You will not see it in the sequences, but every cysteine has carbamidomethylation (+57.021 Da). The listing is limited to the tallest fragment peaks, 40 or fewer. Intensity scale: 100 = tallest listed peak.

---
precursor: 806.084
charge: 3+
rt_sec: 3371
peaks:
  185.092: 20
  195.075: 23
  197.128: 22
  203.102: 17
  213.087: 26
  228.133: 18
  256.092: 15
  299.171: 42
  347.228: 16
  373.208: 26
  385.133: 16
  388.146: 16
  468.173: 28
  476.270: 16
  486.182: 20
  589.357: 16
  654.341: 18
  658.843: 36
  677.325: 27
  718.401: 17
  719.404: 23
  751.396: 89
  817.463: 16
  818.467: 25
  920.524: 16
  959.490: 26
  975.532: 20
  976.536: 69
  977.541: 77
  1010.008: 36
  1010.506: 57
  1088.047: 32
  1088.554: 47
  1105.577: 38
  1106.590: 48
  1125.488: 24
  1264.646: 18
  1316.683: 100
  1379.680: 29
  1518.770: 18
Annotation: 373.208 is y3+ | 654.341 is y6+ | 751.396 is y7+ | 1316.683 is y12+ | 658.843 is y12++ | 1518.770 is y14+ | 959.490 is y18++ | 1010.008 is y19++ | 1088.047 is y21++ | 299.171 is b4+ | 228.133 is AVG internal | 388.146 is TGND internal | 1010.506 is y19++ isotope | 1088.554 is y21++ isotope
What it could be: {"AAVGVTGNDITTPPNKEPPPSPEK": "90%"}
Share of listed intensity explained: 45%
Bonds covered: 9 of 23
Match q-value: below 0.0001
From protein: Microtubule-associated protein 4 (Map4, P27546)
Location: 647-670
Taxon: Mus musculus
Measured neutral mass: 2415.230 Da

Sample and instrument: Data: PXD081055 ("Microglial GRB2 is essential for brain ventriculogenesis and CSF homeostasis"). Sample: Mus musculus. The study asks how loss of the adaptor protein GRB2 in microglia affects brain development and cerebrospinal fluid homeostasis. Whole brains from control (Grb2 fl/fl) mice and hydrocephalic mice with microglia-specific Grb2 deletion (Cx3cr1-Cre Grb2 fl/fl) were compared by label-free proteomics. The sample: material: whole brain; genotype: wild type (Grb2 fl/fl control). Peptides were generated by digestion with trypsin. MS2 spectra: HCD, acquired on Q Exactive Plus.